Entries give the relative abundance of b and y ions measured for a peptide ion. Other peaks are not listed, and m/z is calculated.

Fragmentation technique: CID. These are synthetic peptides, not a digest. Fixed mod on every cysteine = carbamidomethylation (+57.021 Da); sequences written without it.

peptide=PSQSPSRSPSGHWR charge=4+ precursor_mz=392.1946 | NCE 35
  166.757 (int. 2) [y3^3+]
  175.119 (int. 9) [y1]
  181.103 (int. 8) [y2^2+]
  185.092 (int. 13) [b2]
  214.775 (int. 1) [y5^3+]
  247.126 (int. 3) [y6^3+]
  249.632 (int. 18) [y3^2+]
  276.137 (int. 2) [y7^3+]
  278.143 (int. 11) [y4^2+]
  313.151 (int. 11) [b3]
  321.659 (int. 5) [y5^2+]
  328.170 (int. 4) [y8^3+]
  357.181 (int. 5) [y9^3+]
  361.198 (int. 60) [y2]
  370.185 (int. 33) [y6^2+]
  370.688 (int. 19) [b7^2+]
  389.532 (int. 1) [y10^3+]
  400.183 (int. 6) [b4]
  402.527 (int. 13) [b12^3+]
  413.701 (int. 11) [y7^2+]
  414.204 (int. 11) [b8^2+]
  418.543 (int. 46) [y11^3+]
  461.229 (int. 14) [y12^3+]
  462.730 (int. 6) [b9^2+]
  464.553 (int. 22) [b13^3+]
  490.240 (int. 87) [y13^3+]
  491.752 (int. 10) [y8^2+]
  497.235 (int. 6) [b5]
  498.257 (int. 10) [y3]
  506.246 (int. 9) [b10^2+]
  534.757 (int. 11) [b11^2+]
  535.268 (int. 22) [y9^2+]
  555.279 (int. 10) [y4]
  583.794 (int. 69) [y10^2+]
  584.267 (int. 83) [b6]
  603.286 (int. 3) [b12^2+]
  627.310 (int. 100) [y11^2+]
  642.311 (int. 6) [y5]
  691.340 (int. 3) [y12^2+]
  739.363 (int. 2) [y6]
  740.369 (int. 2) [b7]
  826.395 (int. 1) [y7]
  827.401 (int. 1) [b8]

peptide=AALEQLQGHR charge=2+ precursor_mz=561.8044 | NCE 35
  175.119 (int. 12) [y1]
  256.166 (int. 11) [b3]
  312.178 (int. 20) [y2]
  369.199 (int. 86) [y3]
  385.208 (int. 14) [b4]
  434.225 (int. 25) [y7^2+]
  474.749 (int. 3) [b9^2+]
  490.767 (int. 100) [y8^2+]
  497.258 (int. 68) [y4]
  513.267 (int. 15) [b5]
  526.286 (int. 24) [y9^2+]
  610.342 (int. 57) [y5]
  626.351 (int. 24) [b6]
  738.401 (int. 70) [y6]
  754.409 (int. 15) [b7]
  811.431 (int. 8) [b8]
  867.443 (int. 38) [y7]
  948.490 (int. 26) [b9]
  980.527 (int. 8) [y8]
  1051.564 (int. 1) [y9]

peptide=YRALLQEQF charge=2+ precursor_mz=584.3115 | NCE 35
  166.086 (int. 3) [y1]
  294.145 (int. 16) [y2]
  309.192 (int. 1) [b5^2+]
  320.172 (int. 19) [b2]
  373.221 (int. 4) [b6^2+]
  391.209 (int. 5) [b3]
  423.187 (int. 18) [y3]
  437.743 (int. 25) [b7^2+]
  501.772 (int. 100) [b8^2+]
  504.293 (int. 40) [b4]
  551.246 (int. 31) [y4]
  617.377 (int. 77) [b5]
  664.330 (int. 17) [y5]
  745.436 (int. 86) [b6]
  777.414 (int. 3) [y6]
  848.451 (int. 16) [y7]
  874.478 (int. 49) [b7]
  1002.537 (int. 21) [b8]
  1004.552 (int. 2) [y8]

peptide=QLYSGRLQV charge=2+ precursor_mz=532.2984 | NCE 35
  242.150 (int. 37) [b2]
  246.145 (int. 16) [y2]
  258.169 (int. 1) [y4^2+]
  330.195 (int. 5) [y6^2+]
  353.188 (int. 21) [b6^2+]
  359.229 (int. 15) [y3]
  405.213 (int. 21) [b3]
  409.730 (int. 17) [b7^2+]
  411.727 (int. 75) [y7^2+]
  468.269 (int. 5) [y8^2+]
  473.759 (int. 49) [b8^2+]
  492.245 (int. 9) [b4]
  515.330 (int. 100) [y4]
  549.267 (int. 1) [b5]
  572.352 (int. 61) [y5]
  659.383 (int. 93) [y6]
  705.368 (int. 8) [b6]
  818.452 (int. 10) [b7]
  822.447 (int. 91) [y7]
  935.531 (int. 3) [y8]
  946.510 (int. 1) [b8]

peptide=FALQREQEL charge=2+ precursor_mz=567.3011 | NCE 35
  219.113 (int. 18) [b2]
  261.145 (int. 5) [y2]
  308.682 (int. 1) [b5^2+]
  332.197 (int. 9) [b3]
  373.203 (int. 1) [b6^2+]
  389.203 (int. 4) [y3]
  437.233 (int. 7) [b7^2+]
  458.248 (int. 46) [y7^2+]
  460.255 (int. 8) [b4]
  493.767 (int. 9) [y8^2+]
  501.754 (int. 100) [b8^2+]
  518.246 (int. 3) [y4]
  616.357 (int. 12) [b5]
  674.347 (int. 22) [y5]
  745.399 (int. 16) [b6]
  802.405 (int. 22) [y6]
  873.458 (int. 42) [b7]
  915.489 (int. 29) [y7]
  986.527 (int. 3) [y8]
  1002.500 (int. 6) [b8]

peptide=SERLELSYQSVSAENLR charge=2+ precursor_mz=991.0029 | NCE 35
  288.203 (int. 1) [y2]
  373.183 (int. 11) [b3]
  402.246 (int. 21) [y3]
  486.267 (int. 6) [b4]
  502.262 (int. 12) [y9^2+]
  531.289 (int. 5) [y4]
  597.293 (int. 3) [b10^2+]
  602.326 (int. 12) [y5]
  615.310 (int. 43) [b5]
  627.310 (int. 1) [y11^2+]
  689.358 (int. 21) [y6]
  690.344 (int. 12) [b12^2+]
  728.394 (int. 25) [b6]
  748.373 (int. 15) [y13^2+]
  788.426 (int. 14) [y7]
  790.384 (int. 3) [b14^2+]
  804.915 (int. 5) [y14^2+]
  815.426 (int. 11) [b7]
  847.405 (int. 4) [b15^2+]
  875.458 (int. 47) [y8]
  882.966 (int. 100) [y15^2+]
  903.947 (int. 4) [b16^2+]
  947.487 (int. 18) [y16^2+]
  978.489 (int. 21) [b8]
  1003.517 (int. 15) [y9]
  1106.548 (int. 19) [b9]
  1166.580 (int. 31) [y10]
  1193.580 (int. 9) [b10]
  1253.612 (int. 44) [y11]
  1292.648 (int. 28) [b11]
  1366.696 (int. 49) [y12]
  1379.680 (int. 9) [b12]
  1450.717 (int. 7) [b13]
  1495.739 (int. 16) [y13]
  1579.760 (int. 29) [b14]
  1608.823 (int. 21) [y14]
  1693.803 (int. 5) [b15]
  1764.924 (int. 1) [y15]
  1806.887 (int. 13) [b16]

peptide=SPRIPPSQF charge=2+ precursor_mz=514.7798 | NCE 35
  166.086 (int. 16) [y1]
  185.092 (int. 1) [b2]
  276.169 (int. 12) [b5^2+]
  294.145 (int. 6) [y2]
  324.695 (int. 6) [b6^2+]
  341.193 (int. 8) [b3]
  368.211 (int. 8) [b7^2+]
  381.177 (int. 2) [y3]
  422.737 (int. 3) [y7^2+]
  432.240 (int. 100) [b8^2+]
  454.277 (int. 63) [b4]
  471.264 (int. 3) [y8^2+]
  478.230 (int. 10) [y4]
  551.330 (int. 10) [b5]
  575.282 (int. 55) [y5]
  648.383 (int. 3) [b6]
  688.366 (int. 9) [y6]
  735.415 (int. 20) [b7]
  844.468 (int. 2) [y7]
  863.473 (int. 23) [b8]
  941.520 (int. 1) [y8]

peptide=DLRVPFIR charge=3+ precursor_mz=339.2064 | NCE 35
  144.605 (int. 1) [y2^2+]
  175.119 (int. 3) [y1]
  193.113 (int. 3) [b3^2+]
  218.139 (int. 1) [y3^2+]
  229.118 (int. 42) [b2]
  242.648 (int. 8) [b4^2+]
  266.666 (int. 100) [y4^2+]
  288.203 (int. 34) [y2]
  291.174 (int. 28) [b5^2+]
  316.200 (int. 2) [y5^2+]
  364.708 (int. 16) [b6^2+]
  385.219 (int. 17) [b3]
  394.250 (int. 99) [y6^2+]
  421.250 (int. 1) [b7^2+]
  435.271 (int. 32) [y3]
  450.793 (int. 4) [y7^2+]
  484.288 (int. 44) [b4]
  532.324 (int. 30) [y4]
  581.341 (int. 1) [b5]
  631.393 (int. 1) [y5]
  728.409 (int. 1) [b6]

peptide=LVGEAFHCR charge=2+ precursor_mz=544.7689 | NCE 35
  175.119 (int. 3) [y1]
  213.160 (int. 10) [b2]
  270.181 (int. 2) [b3]
  310.142 (int. 2) [y4^2+]
  335.150 (int. 15) [y2]
  345.661 (int. 5) [y5^2+]
  377.698 (int. 1) [b7^2+]
  399.224 (int. 6) [b4]
  410.182 (int. 3) [y6^2+]
  438.693 (int. 100) [y7^2+]
  457.713 (int. 1) [b8^2+]
  470.261 (int. 4) [b5]
  472.209 (int. 21) [y3]
  488.227 (int. 27) [y8^2+]
  617.329 (int. 3) [b6]
  619.277 (int. 24) [y4]
  690.314 (int. 29) [y5]
  754.388 (int. 11) [b7]
  819.357 (int. 4) [y6]
  876.378 (int. 70) [y7]
  914.419 (int. 5) [b8]
  975.447 (int. 2) [y8]

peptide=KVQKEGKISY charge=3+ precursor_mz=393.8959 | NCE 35
  178.618 (int. 1) [b3^2+]
  182.081 (int. 27) [y1]
  228.171 (int. 5) [b2]
  242.666 (int. 1) [b4^2+]
  269.113 (int. 11) [y2]
  307.187 (int. 7) [b5^2+]
  335.698 (int. 1) [b6^2+]
  348.682 (int. 3) [y6^2+]
  356.229 (int. 6) [b3]
  382.197 (int. 100) [y3]
  399.745 (int. 1) [b7^2+]
  412.729 (int. 4) [y7^2+]
  456.287 (int. 9) [b8^2+]
  476.759 (int. 17) [y8^2+]
  484.324 (int. 13) [b4]
  499.803 (int. 51) [b9^2+]
  510.292 (int. 1) [y4]
  526.293 (int. 91) [y9^2+]
  567.314 (int. 20) [y5]
  613.367 (int. 1) [b5]
  670.388 (int. 1) [b6]
  696.356 (int. 7) [y6]
  798.483 (int. 1) [b7]
  824.451 (int. 3) [y7]
  952.510 (int. 1) [y8]

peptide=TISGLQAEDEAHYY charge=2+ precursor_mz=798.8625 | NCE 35
  302.171 (int. 4) [b3]
  345.145 (int. 6) [y2]
  359.193 (int. 3) [b4]
  472.277 (int. 9) [b5]
  482.203 (int. 15) [y3]
  499.199 (int. 1) [y8^2+]
  553.241 (int. 12) [y4]
  563.228 (int. 3) [y9^2+]
  600.335 (int. 11) [b6]
  619.770 (int. 3) [y10^2+]
  626.794 (int. 10) [b12^2+]
  648.281 (int. 1) [y11^2+]
  671.372 (int. 9) [b7]
  682.283 (int. 19) [y5]
  691.797 (int. 100) [y12^2+]
  708.326 (int. 34) [b13^2+]
  748.339 (int. 2) [y13^2+]
  915.442 (int. 11) [b9]
  926.353 (int. 39) [y7]
  997.390 (int. 75) [y8]
  1044.484 (int. 8) [b10]
  1115.521 (int. 7) [b11]
  1125.448 (int. 53) [y9]
  1238.532 (int. 6) [y10]
  1252.580 (int. 13) [b12]
  1295.554 (int. 17) [y11]
  1382.586 (int. 49) [y12]
  1415.644 (int. 1) [b13]

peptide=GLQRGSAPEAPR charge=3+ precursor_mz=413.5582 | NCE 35
  136.589 (int. 1) [y2^2+]
  171.113 (int. 2) [b2]
  172.108 (int. 1) [y3^2+]
  175.119 (int. 1) [y1]
  228.140 (int. 1) [b4^2+]
  236.629 (int. 1) [y4^2+]
  256.651 (int. 1) [b5^2+]
  272.172 (int. 2) [y2]
  285.156 (int. 100) [y5^2+]
  299.171 (int. 1) [b3]
  300.167 (int. 1) [b6^2+]
  320.674 (int. 4) [y6^2+]
  335.685 (int. 17) [b7^2+]
  343.209 (int. 5) [y3]
  384.212 (int. 5) [b8^2+]
  392.701 (int. 1) [y8^2+]
  448.733 (int. 3) [b9^2+]
  455.272 (int. 1) [b4]
  470.752 (int. 3) [y9^2+]
  472.251 (int. 5) [y4]
  484.251 (int. 2) [b10^2+]
  512.294 (int. 1) [b5]
  534.781 (int. 24) [y10^2+]
  569.304 (int. 22) [y5]
  591.323 (int. 1) [y11^2+]
  599.326 (int. 2) [b6]
  640.341 (int. 1) [y6]
  670.363 (int. 33) [b7]
  727.373 (int. 1) [y7]
  784.395 (int. 1) [y8]
  896.458 (int. 1) [b9]
  967.496 (int. 1) [b10]